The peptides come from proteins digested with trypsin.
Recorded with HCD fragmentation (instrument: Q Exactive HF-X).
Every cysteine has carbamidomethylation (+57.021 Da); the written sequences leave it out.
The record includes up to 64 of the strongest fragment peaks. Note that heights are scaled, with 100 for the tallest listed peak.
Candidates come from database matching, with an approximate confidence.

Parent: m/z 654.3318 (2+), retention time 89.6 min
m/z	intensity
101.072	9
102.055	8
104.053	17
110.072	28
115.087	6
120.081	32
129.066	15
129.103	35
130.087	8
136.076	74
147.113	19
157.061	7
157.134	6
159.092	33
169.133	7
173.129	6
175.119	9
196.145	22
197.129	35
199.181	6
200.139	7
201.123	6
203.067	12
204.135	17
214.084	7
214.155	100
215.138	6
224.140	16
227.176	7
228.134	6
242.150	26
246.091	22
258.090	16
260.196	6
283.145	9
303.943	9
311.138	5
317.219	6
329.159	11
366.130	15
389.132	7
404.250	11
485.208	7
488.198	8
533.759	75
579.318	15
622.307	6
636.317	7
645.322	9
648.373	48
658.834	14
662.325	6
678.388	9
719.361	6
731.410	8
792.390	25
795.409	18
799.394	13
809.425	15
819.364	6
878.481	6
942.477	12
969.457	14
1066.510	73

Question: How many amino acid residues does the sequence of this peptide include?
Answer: It has 11 residues.

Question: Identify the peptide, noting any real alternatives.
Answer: QIPCMVSMLTK [98%]

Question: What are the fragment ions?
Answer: 147.113 is y(1) +K | 579.318 is y(5) | 678.388 is y(6) +V | 809.425 is y(7) +M | 969.457 is y(8) +C | 1066.510 is y(9) +P | 533.759 is y(9) 2+ | 242.150 is b(2) +QI | 129.103 is y(1)-H2O | 130.087 is y(1)-NH3 | 224.140 is b(2)-H2O | 101.072 is a(1) | 214.155 is a(2) | 645.322 is p-H2O 2+ | 389.132 is internal PCM | 488.198 is internal PCMV | 104.053 is imm. M

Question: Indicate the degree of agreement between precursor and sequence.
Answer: The theoretical value, m/z 654.3296, yields a relative error of +3.3 ppm.

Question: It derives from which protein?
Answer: Caspase-7 (Casp7, P97864), residues 287 to 297.

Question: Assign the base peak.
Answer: m/z: 214.155 | Ion: a(2) | Description: the first 2 residues (QI), charge 1+, minus CO

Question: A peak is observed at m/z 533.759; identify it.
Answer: m/z 533.759 is labelled y(9) 2+, which refers to the last 9 residues (PCMVSMLTK), charge 2+.